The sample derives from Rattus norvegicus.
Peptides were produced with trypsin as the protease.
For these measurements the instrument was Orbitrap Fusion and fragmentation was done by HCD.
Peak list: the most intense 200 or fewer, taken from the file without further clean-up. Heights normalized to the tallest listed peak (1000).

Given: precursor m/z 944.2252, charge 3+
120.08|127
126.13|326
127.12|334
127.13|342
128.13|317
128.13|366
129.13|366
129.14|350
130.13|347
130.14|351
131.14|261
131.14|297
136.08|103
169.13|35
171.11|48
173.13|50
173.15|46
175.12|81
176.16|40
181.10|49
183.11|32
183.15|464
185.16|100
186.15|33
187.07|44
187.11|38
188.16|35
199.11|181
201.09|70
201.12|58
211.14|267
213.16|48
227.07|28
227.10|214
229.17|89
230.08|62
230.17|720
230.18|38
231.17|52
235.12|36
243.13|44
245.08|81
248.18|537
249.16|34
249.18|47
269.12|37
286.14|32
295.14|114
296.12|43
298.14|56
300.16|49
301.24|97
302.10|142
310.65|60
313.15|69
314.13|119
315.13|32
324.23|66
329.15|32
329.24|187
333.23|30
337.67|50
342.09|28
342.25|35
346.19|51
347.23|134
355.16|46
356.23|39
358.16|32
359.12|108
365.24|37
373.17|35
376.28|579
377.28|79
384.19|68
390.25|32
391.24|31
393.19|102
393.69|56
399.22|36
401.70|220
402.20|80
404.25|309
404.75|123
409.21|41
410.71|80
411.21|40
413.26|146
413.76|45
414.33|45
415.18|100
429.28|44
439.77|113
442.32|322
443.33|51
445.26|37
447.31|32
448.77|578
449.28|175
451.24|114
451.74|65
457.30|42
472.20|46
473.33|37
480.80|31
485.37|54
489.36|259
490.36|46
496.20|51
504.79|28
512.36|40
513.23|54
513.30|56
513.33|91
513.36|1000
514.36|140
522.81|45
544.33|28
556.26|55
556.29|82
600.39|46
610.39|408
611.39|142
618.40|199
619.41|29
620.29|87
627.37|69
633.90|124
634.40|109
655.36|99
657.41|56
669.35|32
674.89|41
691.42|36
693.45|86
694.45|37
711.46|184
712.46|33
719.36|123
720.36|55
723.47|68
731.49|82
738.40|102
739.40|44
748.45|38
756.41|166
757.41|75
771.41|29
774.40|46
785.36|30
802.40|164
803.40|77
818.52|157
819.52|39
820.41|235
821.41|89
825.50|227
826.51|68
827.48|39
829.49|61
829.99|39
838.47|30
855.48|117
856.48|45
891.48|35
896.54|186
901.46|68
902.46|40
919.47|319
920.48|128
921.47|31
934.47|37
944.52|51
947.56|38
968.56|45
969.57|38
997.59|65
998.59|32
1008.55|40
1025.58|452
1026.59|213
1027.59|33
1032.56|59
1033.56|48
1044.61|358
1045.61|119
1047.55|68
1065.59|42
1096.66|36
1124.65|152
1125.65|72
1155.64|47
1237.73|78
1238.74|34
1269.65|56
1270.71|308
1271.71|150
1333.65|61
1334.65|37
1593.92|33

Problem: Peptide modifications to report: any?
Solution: Yes, this peptide carries a TMT 6/10/11-plex tag on the N-terminus and a TMT 6/10/11-plex tag on K22.

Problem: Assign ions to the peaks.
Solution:
| m/z | ion |
|---|---|
| 376.28 | y(1) |
| 489.36 | y(2) |
| 618.40 | y(3) |
| 731.49 | y(4) |
| 818.52 | y(5) |
| 947.56 | y(6) |
| 1044.61 | y(7) |
| 522.81 | y(7)++ |
| 1270.71 | y(9) |
| 1593.92 | y(12) |
| 329.24 | b(1) |
| 442.32 | b(2) |
| 513.36 | b(3) |
| 711.46 | b(5) |
| 825.50 | b(6) |
| 896.54 | b(7) |
| 1025.58 | b(8) |
| 1124.65 | b(9) |
| 1237.73 | b(10) |
| 600.39 | y(3)-H2O |
| 1155.64 | y(8)-H2O |
| 693.45 | b(5)-H2O |
| 1008.55 | b(8)-NH3 |
| 301.24 | a(1) |
| 414.33 | a(2) |
| 485.37 | a(3) |
| 997.59 | a(8) |
| 1096.66 | a(9) |
| 295.14 | internal PTN-H2O |
| 296.12 | internal PES-H2O |
| 300.16 | internal AEV |
| 313.15 | internal PTN |
| 314.13 | internal PES |
| 315.13 | internal NAE |
| 324.23 | internal LPI |
| 384.19 | internal APTN |
| 513.23 | internal PTNAE |
| 556.26 | internal PESLE |
| 669.35 | internal PESLEL |
| 230.17 | cleaved tag |
| 126.13 | reporter ion |
| 127.12 | reporter ion |
| 127.13 | reporter ion |
| 128.13 | reporter ion |
| 128.13 | reporter ion |
| 129.13 | reporter ion |
| 129.14 | reporter ion |
| 130.13 | reporter ion |
| 130.14 | reporter ion |
| 131.14 | reporter ion |
| 131.14 | reporter ion |
| 231.17 | cleaved tag isotope |
| 377.28 | y(1) isotope |
| 443.33 | b(2) isotope |
| 490.36 | y(2) isotope |
| 514.36 | b(3) isotope |
| 619.41 | y(3) isotope |
| 694.45 | b(5)-H2O isotope |
| 712.46 | b(5) isotope |
| 819.52 | y(5) isotope |
| 826.51 | b(6) isotope |
| 998.59 | a(8) isotope |
| 1026.59 | b(8) isotope |
| 1027.59 | b(8) 2nd isotope |
| 1045.61 | y(7) isotope |
| 1125.65 | b(9) isotope |
| 1238.74 | b(10) isotope |
| 1271.71 | y(9) isotope |

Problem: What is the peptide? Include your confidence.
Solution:
1) (+229.16)-VIAPTNAEVLPILPEPESLELK(+229.16) (99%)